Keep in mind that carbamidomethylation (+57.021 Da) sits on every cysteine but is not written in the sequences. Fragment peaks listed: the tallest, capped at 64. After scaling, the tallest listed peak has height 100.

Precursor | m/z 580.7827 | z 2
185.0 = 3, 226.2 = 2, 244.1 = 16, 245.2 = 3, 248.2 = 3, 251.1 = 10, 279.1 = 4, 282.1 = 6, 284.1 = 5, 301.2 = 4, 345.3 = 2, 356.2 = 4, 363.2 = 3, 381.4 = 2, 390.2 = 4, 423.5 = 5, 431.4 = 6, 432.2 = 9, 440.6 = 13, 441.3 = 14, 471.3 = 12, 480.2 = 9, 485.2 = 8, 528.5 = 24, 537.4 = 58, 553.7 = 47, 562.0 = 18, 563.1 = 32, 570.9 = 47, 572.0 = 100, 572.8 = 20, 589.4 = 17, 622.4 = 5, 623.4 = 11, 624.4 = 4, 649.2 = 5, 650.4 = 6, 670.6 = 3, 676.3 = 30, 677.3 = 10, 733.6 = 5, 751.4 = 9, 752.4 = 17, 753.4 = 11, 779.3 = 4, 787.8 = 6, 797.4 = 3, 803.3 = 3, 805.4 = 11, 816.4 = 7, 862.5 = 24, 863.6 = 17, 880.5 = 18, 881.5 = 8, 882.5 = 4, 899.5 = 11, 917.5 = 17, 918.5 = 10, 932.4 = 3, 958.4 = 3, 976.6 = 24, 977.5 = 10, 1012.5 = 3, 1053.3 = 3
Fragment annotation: b2 (185.0) | y2-18 (226.2) | y2 (244.1) | b3-17 (282.1) | y3 (345.3) | b4 (356.2) | b5 (485.2) | y10-18^2 (528.5) | y10^2 (537.4) | p-18^2 (572.0) | y5 (589.4) | y6 (676.3) | y6 13C (677.3) | y7 (805.4) | b8 (816.4) | y8 (862.5) | b9-18 (899.5) | b9 (917.5) | b9 13C (918.5) | y9-18 (958.4) | y9 (976.6) | y9 13C (977.5)
Candidate: SPNGESPFTPK - 0.99
Chemical formula: C51H77N13O18; Explained intensity: 49%; Cleavages seen: 8 of 10; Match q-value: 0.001; Neutral mass: 1159.551 Da; Termini: one end was not made by the enzyme; Stretches of unproven order: P7-F8, P10-K11

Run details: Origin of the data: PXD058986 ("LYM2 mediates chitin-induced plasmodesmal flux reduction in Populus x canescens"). The sample analysed here came from Populus tremula x Populus alba. Leaf extract chitin magnetic-bead pull-down, SDS-PAGE, excised gel region in-gel trypsin digest, C18 stage tip; nanoLC on Acclaim PepMap RSLC, Orbitrap Velos Pro, data-dependent top15 CID in ion trap (MaxQuant peak lists). Sample conditions: strain: INRA 717-1B4; material: leaf; extract: chitin bead affinity pull-down, SDS-PAGE gel slice in-gel tryptic digest. The proteins underwent trypsin digestion. The measurements were made on LTQ Orbitrap Velos. Low-resolution MS/MS; allow 0.5 m/z on fragment masses.